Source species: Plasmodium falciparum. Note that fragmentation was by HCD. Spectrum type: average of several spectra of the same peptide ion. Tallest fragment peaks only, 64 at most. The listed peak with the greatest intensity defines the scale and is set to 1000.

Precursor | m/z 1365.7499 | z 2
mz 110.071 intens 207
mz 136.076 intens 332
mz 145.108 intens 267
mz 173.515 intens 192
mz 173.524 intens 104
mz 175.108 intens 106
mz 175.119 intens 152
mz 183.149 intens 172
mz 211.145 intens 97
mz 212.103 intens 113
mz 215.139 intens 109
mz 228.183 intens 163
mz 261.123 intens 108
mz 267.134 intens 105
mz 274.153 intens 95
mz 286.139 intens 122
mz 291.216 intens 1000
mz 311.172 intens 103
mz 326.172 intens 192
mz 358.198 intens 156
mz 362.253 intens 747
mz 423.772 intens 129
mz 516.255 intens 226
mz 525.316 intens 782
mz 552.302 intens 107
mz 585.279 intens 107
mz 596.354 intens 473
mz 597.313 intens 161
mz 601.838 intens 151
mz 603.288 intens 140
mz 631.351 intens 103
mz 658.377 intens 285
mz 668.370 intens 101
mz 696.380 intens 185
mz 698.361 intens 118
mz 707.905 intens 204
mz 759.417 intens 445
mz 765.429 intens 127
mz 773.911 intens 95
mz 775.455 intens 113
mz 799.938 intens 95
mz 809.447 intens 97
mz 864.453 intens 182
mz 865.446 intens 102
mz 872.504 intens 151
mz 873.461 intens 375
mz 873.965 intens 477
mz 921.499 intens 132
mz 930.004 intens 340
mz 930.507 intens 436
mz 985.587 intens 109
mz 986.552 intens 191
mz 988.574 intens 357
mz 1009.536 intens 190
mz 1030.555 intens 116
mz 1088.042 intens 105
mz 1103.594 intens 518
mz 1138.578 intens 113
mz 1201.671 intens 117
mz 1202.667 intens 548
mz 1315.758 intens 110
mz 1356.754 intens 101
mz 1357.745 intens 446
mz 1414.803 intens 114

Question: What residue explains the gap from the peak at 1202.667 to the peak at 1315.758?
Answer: The distance between the peaks is 113.091, which fits the residue mass of leucine or isoleucine (L/I), 113.084.

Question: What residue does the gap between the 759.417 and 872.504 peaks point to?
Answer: That is a gap of 113.087, so it matches leucine or isoleucine (L/I) (residue mass 113.084).

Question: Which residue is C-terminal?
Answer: K (lysine).

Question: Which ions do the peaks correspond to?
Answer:
m/z 136.076: Imm-Y
m/z 145.108: tag ion
m/z 274.153: b1+
m/z 291.216: y1+
m/z 362.253: y2+
m/z 516.255: b3+
m/z 525.316: y3+
m/z 585.279: b4-H2O+
m/z 596.354: y4+
m/z 603.288: b4+
m/z 698.361: b5-H2O+
m/z 707.905: b10++
m/z 759.417: y5+
m/z 765.429: b11++
m/z 799.938: b12-H2O++
m/z 864.453: b13-H2O++
m/z 872.504: y6+
m/z 873.461: b13++
m/z 873.965: b13++ 13C
m/z 921.499: b14-NH3++
m/z 930.004: b14++
m/z 930.507: b14++ 13C
m/z 985.587: y7+
m/z 986.552: b15++
m/z 988.574: b6+
m/z 1103.594: b7+
m/z 1201.671: y9+
m/z 1202.667: b8+
m/z 1315.758: b9+
m/z 1356.754: precursor-H2O++
m/z 1414.803: b10+

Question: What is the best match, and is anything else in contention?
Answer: [+144.1021]-EQNSLK[+144.1021]DVLVDSELLYAYAK[+144.1021]
How sure: high

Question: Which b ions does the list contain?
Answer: b1, b3, b4, b6, b7, b8, b9, b10, b11, b13, b14 and b15.

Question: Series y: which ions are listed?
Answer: y1, y2, y3, y4, y5, y6, y7 and y9.